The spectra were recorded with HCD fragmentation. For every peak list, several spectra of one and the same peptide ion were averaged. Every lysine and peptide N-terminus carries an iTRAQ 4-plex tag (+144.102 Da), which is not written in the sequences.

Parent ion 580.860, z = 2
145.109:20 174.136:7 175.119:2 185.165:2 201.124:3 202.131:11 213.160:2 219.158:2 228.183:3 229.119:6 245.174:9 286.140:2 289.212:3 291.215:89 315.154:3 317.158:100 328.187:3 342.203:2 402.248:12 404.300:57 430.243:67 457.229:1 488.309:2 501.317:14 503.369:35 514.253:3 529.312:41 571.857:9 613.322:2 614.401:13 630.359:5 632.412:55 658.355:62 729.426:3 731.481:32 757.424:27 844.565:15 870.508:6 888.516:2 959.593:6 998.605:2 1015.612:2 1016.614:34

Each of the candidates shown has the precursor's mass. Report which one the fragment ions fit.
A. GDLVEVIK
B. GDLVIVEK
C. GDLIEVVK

A fits best. Matched b and y ions by option: 14 for A, 10 for B and 8 for C.

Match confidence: very high, 99%
Ion assignments:
mz,ion
145.109,tag ion
174.136,a(1)
185.165,int. LV-28
201.124,int. DL-28
202.131,b(1)
213.160,int. LV
229.119,int. DL
291.215,y(1)
317.158,b(2)
328.187,int. DLV
342.203,int. LVE
402.248,a(3)
404.300,y(2)
430.243,b(3)
457.229,int. DLVE
501.317,a(4)
503.369,y(3)
529.312,b(4)
571.857,prec-18^2+
614.401,y(4)-18
630.359,a(5)
632.412,y(4)
658.355,b(5)
729.426,a(6)
731.481,y(5)
757.424,b(6)
844.565,y(6)
870.508,b(7)
959.593,y(7)